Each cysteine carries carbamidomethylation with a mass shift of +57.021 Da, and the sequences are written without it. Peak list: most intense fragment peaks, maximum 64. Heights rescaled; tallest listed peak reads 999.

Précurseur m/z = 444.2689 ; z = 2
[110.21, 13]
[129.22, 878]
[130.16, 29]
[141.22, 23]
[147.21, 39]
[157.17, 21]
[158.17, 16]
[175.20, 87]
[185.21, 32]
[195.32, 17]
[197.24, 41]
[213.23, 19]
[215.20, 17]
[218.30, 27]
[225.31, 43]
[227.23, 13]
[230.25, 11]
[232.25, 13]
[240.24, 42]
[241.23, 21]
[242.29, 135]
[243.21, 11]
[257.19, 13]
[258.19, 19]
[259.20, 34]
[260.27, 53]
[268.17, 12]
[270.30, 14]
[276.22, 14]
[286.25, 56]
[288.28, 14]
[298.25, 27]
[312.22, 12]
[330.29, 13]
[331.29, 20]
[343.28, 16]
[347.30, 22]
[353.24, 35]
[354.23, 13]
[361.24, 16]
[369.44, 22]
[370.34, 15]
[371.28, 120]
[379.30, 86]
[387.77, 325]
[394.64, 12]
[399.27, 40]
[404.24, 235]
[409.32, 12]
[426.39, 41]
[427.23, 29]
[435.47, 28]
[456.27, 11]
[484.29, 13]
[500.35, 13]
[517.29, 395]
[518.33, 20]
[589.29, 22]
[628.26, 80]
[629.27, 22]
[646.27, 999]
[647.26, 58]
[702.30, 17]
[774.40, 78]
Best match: LKELGATR (99%)
Mods: none; Chemical formula: C38H70N12O12; Calculated monoisotopic mass: 886.5236 Da; Backbone bonds with an ion: 6 of 7; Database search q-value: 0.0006; Neutral mass: 886.523 Da
Labelled peaks:
| m/z | ion |
|---|---|
| 175.20 | y1+ |
| 347.30 | y3+ |
| 404.24 | y4+ |
| 517.29 | y5+ |
| 646.27 | y6+ |
| 774.40 | y7+ |
| 387.77 | y7++ |
| 242.29 | b2+ |
| 371.28 | b3+ |
| 157.17 | y1-H2O+ |
| 628.26 | y6-H2O+ |
| 225.31 | b2-NH3+ |
| 353.24 | b3-H2O+ |
| 518.33 | y5+ isotope |
| 647.26 | y6+ isotope |

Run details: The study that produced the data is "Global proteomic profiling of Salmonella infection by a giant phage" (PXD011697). The specimen is from Salmonella phage SPN3US. Recorded for this sample: material: cells; medium: M9CA medium with glucose. Digest: trypsin. The mass spectrometer was Orbitrap Fusion Lumos. MS2 resolution: low (0.5 m/z tolerance).